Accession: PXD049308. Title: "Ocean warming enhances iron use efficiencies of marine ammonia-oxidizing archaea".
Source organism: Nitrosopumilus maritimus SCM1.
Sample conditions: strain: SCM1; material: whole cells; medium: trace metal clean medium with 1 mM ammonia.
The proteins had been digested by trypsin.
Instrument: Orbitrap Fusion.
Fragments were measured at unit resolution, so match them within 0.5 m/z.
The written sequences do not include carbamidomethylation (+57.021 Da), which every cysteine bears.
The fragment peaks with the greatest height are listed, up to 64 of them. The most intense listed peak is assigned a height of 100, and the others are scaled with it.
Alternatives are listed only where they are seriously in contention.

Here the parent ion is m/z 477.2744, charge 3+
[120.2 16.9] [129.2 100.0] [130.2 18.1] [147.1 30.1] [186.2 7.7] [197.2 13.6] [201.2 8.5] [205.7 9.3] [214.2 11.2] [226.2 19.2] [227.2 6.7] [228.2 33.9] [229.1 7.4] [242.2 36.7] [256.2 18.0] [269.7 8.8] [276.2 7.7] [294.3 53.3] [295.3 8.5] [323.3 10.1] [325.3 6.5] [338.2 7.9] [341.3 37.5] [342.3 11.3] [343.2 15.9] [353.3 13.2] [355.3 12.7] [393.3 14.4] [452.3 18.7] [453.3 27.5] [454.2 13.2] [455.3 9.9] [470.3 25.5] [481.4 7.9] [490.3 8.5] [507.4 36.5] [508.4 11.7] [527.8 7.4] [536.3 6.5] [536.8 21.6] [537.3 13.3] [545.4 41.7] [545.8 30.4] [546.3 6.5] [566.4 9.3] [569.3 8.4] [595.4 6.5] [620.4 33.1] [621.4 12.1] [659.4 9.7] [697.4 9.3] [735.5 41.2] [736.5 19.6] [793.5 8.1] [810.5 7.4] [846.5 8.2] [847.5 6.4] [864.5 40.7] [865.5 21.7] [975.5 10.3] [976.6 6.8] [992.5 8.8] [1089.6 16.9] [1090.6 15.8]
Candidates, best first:
1) LKVPQEDLNVFK: 0.99
Molecular formula: C66H108N16O19 | Precursor error: +2.6 ppm | Share of listed intensity explained: 63% | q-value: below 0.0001 | Protein: Multifunctional fusion protein (rpo1C, A9A460) | Protein positions: 107-118 | Measured neutral mass: 1428.801 Da
Peak assignments:
| m/z | ion |
|---|---|
| 120.2 | imm F |
| 129.2 | y1-H2O |
| 147.1 | y1 |
| 197.2 | y3++ |
| 214.2 | a2 |
| 242.2 | b2 |
| 276.2 | y2-H2O |
| 294.3 | y2 |
| 323.3 | b3-H2O |
| 341.3 | b3 |
| 393.3 | y3 |
| 453.3 | b8-H2O++ |
| 490.3 | y4-NH3 |
| 507.4 | y4 |
| 508.4 | y4 isotope |
| 536.3 | y9-H2O++ |
| 545.4 | y9++ |
| 566.4 | b5 |
| 569.3 | b10++ |
| 620.4 | y5 |
| 621.4 | y5 isotope |
| 735.5 | y6 |
| 736.5 | y6 isotope |
| 793.5 | b7-NH3 |
| 810.5 | b7 |
| 846.5 | y7-H2O |
| 864.5 | y7 |
| 865.5 | y7 isotope |
| 975.5 | y8-NH3 |
| 976.6 | y8-NH3 isotope |
| 992.5 | y8 |
| 1089.6 | y9 |